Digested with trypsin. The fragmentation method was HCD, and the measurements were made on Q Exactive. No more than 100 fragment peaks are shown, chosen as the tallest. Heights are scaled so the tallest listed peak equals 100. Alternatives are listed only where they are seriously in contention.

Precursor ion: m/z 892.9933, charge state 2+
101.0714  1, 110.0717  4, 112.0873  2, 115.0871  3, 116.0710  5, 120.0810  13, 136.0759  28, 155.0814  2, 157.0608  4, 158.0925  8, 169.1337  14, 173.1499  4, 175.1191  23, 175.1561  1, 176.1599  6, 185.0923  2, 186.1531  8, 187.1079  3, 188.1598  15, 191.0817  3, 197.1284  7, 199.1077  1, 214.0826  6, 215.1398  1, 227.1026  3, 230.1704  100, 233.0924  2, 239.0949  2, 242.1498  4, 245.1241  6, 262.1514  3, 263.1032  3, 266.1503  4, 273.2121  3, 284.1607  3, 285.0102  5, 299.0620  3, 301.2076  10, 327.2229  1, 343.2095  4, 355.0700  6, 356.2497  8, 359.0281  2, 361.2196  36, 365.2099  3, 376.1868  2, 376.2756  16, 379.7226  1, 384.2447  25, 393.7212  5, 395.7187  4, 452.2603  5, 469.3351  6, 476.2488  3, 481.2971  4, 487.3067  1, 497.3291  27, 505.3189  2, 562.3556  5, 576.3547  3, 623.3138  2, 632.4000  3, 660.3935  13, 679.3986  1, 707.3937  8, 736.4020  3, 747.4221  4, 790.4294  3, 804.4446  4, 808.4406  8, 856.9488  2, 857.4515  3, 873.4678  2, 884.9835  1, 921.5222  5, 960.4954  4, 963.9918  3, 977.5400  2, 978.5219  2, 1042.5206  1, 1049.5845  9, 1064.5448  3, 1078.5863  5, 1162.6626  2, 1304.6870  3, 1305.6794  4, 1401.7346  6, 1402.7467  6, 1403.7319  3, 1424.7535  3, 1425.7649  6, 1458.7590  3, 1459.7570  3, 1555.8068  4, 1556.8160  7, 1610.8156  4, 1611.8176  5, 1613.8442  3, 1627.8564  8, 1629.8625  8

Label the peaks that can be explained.
m/z 175.1191: y1 +R
m/z 262.1514: y2 +S
m/z 361.2196: y3 +V
m/z 476.2488: y4 +D
m/z 623.3138: y5 +F
m/z 736.4020: y6 +I
m/z 977.5400: y8 +LQ
m/z 1078.5863: y9 +T
m/z 1304.6870: y11 +PE
m/z 1401.7346: y12 +P
m/z 1458.7590: y13 +G
m/z 327.2229: b1 +[TMT6plex]-P
m/z 384.2447: b2 +G
m/z 481.2971: b3 +P
m/z 707.3937: b5 +PE
m/z 808.4406: b6 +T
m/z 921.5222: b7 +L
m/z 1049.5845: b8 +Q
m/z 1162.6626: b9 +I
m/z 1424.7535: b11 +FD
m/z 158.0925: y1-NH3
m/z 245.1241: y2-NH3
m/z 343.2095: y3-H2O
m/z 790.4294: b6-H2O
m/z 356.2497: a2
m/z 679.3986: a5
m/z 376.1868: int. IFD
m/z 101.0714: Q immonium
m/z 112.0873: R-NH3 immonium
m/z 120.0810: F immonium
m/z 230.1704: whole tag
m/z 1305.6794: y11 13C
m/z 1402.7467: y12 13C
m/z 1459.7570: y13 13C

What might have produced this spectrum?
[TMT6plex]-PGPPETLQIFDVSR - 0.99

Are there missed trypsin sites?
It has none.

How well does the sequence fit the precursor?
From the calculated m/z, 892.9908, an error of +2.7 ppm follows.